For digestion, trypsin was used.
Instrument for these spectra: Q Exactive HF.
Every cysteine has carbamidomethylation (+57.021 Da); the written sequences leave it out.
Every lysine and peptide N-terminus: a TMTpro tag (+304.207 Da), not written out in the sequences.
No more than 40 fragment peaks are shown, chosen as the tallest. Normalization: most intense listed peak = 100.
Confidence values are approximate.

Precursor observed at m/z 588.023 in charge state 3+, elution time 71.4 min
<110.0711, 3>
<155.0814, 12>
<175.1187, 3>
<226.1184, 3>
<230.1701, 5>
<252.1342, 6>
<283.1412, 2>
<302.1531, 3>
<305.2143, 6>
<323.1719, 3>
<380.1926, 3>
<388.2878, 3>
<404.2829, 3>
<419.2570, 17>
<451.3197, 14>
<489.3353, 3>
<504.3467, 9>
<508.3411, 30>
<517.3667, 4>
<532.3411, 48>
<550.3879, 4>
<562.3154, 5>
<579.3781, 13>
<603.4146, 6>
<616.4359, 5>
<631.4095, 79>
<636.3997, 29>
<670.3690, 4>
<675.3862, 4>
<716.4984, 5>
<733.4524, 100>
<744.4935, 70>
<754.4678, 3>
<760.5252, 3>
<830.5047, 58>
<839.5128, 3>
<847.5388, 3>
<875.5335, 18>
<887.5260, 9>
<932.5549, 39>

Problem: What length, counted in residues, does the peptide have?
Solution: 12 residues in total.

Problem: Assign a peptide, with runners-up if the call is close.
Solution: NIVLMGPPGAGK (secure)

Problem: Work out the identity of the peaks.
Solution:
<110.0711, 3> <unassigned>
<155.0814, 12> <internal-GP>
<175.1187, 3> <unassigned>
<226.1184, 3> <internal-PGA>
<230.1701, 5> <unassigned>
<252.1342, 6> <internal-GPP>
<283.1412, 2> <internal-PGAG>
<302.1531, 3> <internal-LMG>
<305.2143, 6> <cleaved tag>
<323.1719, 3> <internal-PPGA>
<380.1926, 3> <internal-PPGAG>
<388.2878, 3> <unassigned>
<404.2829, 3> <unassigned>
<419.2570, 17> <b1>
<451.3197, 14> <y1>
<489.3353, 3> <unassigned>
<504.3467, 9> <a2>
<508.3411, 30> <y2>
<517.3667, 4> <unassigned>
<532.3411, 48> <b2>
<550.3879, 4> <unassigned>
<562.3154, 5> <unassigned>
<579.3781, 13> <y3>
<603.4146, 6> <a3>
<616.4359, 5> <unassigned>
<631.4095, 79> <b3>
<636.3997, 29> <y4>
<670.3690, 4> <unassigned>
<675.3862, 4> <unassigned>
<716.4984, 5> <a4>
<733.4524, 100> <y5>
<744.4935, 70> <b4>
<754.4678, 3> <unassigned>
<760.5252, 3> <unassigned>
<830.5047, 58> <y6>
<839.5128, 3> <unassigned>
<847.5388, 3> <a5>
<875.5335, 18> <b5>
<887.5260, 9> <y7>
<932.5549, 39> <b6>

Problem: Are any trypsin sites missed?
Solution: None.

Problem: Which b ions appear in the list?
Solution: b1, b2, b3, b4, b5 and b6.

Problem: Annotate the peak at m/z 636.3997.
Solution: Assignment for m/z 636.3997: y4, i.e. the last 4 residues (GAGK), charge 1+.